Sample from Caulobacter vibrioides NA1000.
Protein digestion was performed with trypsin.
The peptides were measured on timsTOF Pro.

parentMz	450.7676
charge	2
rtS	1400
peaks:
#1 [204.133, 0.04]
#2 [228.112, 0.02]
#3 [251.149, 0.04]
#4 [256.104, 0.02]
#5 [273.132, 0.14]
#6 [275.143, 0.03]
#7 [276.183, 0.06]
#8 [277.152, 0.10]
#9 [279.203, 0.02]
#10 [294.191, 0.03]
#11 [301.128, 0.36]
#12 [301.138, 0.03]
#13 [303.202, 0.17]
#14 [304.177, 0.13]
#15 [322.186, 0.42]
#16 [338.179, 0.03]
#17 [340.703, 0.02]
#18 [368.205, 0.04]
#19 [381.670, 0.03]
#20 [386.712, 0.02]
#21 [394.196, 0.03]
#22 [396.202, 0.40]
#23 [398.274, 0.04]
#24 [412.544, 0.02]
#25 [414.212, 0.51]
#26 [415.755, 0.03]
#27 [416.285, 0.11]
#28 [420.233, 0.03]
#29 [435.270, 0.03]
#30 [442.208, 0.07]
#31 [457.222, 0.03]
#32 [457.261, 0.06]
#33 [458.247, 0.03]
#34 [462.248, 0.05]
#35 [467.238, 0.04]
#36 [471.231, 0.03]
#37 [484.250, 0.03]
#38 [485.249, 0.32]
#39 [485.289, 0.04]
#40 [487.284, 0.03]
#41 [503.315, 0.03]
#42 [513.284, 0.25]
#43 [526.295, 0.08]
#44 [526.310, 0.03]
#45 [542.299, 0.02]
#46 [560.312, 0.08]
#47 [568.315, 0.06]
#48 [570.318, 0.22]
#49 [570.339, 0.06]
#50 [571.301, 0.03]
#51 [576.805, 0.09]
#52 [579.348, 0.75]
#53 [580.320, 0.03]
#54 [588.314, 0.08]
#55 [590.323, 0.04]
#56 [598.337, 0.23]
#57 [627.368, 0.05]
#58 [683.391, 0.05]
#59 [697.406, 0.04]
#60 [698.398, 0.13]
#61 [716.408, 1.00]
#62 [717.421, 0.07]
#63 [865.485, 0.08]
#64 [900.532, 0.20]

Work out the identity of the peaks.
y2 +GK (204.13) | y3 +V (303.20) | y4 +L (416.29) | y5 +Y (579.35) | y6 +H (716.41) | b3 +ALH (322.19) | b4 +Y (485.25) | b5 +L (598.34) | b6 +V (697.41) | y4-H2O (398.27) | b3-H2O (304.18) | b4-H2O (467.24) | b5-H2O (580.32) | a3 (294.19) | a5 (570.34) | parent (900.53) | LH internal (251.15) | HY-CO internal (273.13) | YL internal (277.15) | HY internal (301.13) | LHY internal (414.21) | HYLV internal (513.28)

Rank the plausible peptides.
* ALHYLVGK | 0.99

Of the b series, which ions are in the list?
b3, b4, b5 and b6.

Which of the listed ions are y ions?
y2, y3, y4, y5 and y6.

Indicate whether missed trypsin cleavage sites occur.
None present.

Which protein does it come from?
SDR family dehydrogenase, group 9 (CCNA_03061, A0A0H3CC91), residues 240 to 247.